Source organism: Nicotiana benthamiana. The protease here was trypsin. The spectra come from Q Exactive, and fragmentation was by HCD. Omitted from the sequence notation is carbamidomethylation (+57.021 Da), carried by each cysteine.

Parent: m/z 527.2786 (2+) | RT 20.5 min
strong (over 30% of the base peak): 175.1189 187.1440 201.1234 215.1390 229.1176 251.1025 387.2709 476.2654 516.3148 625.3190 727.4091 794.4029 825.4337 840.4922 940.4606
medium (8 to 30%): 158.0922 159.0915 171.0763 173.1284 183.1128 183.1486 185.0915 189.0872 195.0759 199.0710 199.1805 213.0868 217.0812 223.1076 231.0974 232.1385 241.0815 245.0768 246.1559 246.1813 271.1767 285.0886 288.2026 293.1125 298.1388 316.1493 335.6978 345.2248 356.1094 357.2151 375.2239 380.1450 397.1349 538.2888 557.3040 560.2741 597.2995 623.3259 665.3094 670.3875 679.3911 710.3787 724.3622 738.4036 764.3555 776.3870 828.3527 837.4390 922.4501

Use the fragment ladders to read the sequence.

Given a precursor m/z of 527.2786 and a charge of 2+, the neutral mass equals 1052.543 Da.

From a start of water plus a proton (19.018), the y ions read from the C-terminal end:
y2 246.1813: +227.1635 = a mass that would fit K + V
y3 375.2239: +129.0426 = E
y4 538.2888: +163.0649 = Y
y5 625.3190: +87.0302 = S
y6 738.4036: +113.0846 = L/I
y7 825.4337: +87.0301 = S
y8 940.4606: +115.0269 = D
Going from the last y ion to the whole peptide (MH+): 113.09 = L/I

b-ion series, N-terminus onward, starting at 1.007 (a proton):
b2 229.1176: +228.1103 = a mass that would fit D + L/I, or E + V, or M + P
b3 316.1493: +87.0317 = S

Result: LDSLSYE[227.1635], incomplete where a mass is shown. Each L may be isoleucine.

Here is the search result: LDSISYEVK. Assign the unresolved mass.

- VK: calculated 227.163, observed 227.1635
Peptide mass: 1052.539 Da (calculated).

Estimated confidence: 0.99
Peak annotations: y2 246.1813, y3 375.2239, y4 538.2888, y5 625.3190, y6 738.4036, y7 825.4337, y8 940.4606, b2 229.1176, b3 316.1493, y3-H2O 357.2151, y8-H2O 922.4501, b3-H2O 298.1388, a2 201.1234, int(SYE) 380.1450